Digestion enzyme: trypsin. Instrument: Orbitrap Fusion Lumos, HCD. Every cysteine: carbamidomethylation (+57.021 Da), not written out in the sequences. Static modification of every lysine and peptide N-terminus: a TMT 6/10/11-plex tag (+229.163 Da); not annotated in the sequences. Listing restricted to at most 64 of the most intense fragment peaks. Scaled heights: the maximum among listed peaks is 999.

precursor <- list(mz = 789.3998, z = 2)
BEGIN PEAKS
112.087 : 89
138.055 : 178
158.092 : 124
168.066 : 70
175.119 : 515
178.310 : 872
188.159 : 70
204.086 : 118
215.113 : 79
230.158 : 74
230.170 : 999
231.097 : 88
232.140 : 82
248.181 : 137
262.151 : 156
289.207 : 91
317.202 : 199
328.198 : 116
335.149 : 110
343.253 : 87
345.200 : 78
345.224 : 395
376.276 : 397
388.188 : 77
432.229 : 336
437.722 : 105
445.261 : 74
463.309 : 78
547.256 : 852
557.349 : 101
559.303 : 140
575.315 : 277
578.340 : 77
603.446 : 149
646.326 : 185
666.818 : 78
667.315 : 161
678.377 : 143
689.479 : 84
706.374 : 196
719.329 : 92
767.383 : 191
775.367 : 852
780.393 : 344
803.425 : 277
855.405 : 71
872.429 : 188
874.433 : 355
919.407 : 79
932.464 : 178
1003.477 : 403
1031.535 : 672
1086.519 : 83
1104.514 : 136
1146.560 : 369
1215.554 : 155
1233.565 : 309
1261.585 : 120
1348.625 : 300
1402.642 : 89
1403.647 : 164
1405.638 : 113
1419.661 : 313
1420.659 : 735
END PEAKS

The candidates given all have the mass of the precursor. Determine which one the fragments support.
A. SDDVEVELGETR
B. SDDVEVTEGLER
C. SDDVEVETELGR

The answer is SDDVEVETELGR, option C. Number of matched b and y ions: 15 for A, 14 for B and 18 for C.

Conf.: 99%
Peak assignments:
  112.09 immonium R-NH3
  158.09 y1-NH3
  175.12 y1
  215.11 y2-NH3
  230.17 tag ion
  231.10 internal ET
  232.14 y2
  289.21 a1
  317.20 b1
  328.20 y3-NH3
  345.22 y3
  432.23 b2
  547.26 b3
  575.32 y5
  646.33 b4
  775.37 b5
  780.39 prec-H2O++
  803.43 y7
  874.43 b6
  932.46 y8
  1003.48 b7
  1031.54 y9
  1086.52 b8-H2O
  1104.51 b8
  1146.56 y10
  1215.55 b9-H2O
  1233.57 b9
  1261.59 y11